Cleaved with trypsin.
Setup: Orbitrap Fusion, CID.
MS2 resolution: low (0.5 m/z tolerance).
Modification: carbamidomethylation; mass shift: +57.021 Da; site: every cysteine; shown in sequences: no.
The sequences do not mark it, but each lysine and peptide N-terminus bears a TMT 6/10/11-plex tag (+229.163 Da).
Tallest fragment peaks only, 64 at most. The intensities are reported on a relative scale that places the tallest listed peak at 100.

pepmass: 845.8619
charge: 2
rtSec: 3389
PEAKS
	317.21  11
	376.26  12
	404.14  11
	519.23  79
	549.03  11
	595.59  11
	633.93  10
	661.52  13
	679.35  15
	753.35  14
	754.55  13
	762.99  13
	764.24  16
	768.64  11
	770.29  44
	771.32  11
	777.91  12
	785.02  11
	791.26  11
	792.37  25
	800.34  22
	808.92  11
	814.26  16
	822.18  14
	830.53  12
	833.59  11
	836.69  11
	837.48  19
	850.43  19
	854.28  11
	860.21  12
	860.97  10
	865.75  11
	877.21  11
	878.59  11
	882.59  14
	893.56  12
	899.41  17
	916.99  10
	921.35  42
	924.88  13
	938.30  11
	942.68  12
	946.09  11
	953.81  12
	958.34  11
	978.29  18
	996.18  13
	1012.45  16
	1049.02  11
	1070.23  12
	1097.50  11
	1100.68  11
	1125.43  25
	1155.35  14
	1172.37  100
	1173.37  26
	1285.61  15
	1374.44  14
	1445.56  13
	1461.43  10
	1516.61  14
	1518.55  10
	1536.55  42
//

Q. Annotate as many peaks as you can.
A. [(770.29, "y6"), (899.41, "y7 +E"), (1012.45, "y8 +I"), (1172.37, "y9 +C"), (1374.44, "y11 +SD"), (317.21, "b1 +S"), (404.14, "b2 +S"), (519.23, "b3 +D"), (679.35, "b4 +C"), (792.37, "b5 +I"), (921.35, "b6 +E"), (978.29, "b7 +G"), (1125.43, "b8 +F"), (1285.61, "b9 +C"), (1445.56, "b10 +C"), (1516.61, "b11 +A"), (753.35, "y6-NH3"), (376.26, "a2"), (764.24, "a5"), (836.69, "p-H2O^2"), (771.32, "y6+i"), (1173.37, "y9+i")]

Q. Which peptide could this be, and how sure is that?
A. SSDCIEGFCCAR
Certainty: high

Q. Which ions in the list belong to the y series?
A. y6, y7, y8, y9 and y11.

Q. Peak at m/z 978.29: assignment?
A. The ion b7 gives the peak at m/z 978.29; it corresponds to the first 7 residues (SSDCIEG), charge 1+.

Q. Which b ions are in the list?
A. b1, b2, b3, b4, b5, b6, b7, b8, b9, b10 and b11.

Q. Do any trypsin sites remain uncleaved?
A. None present.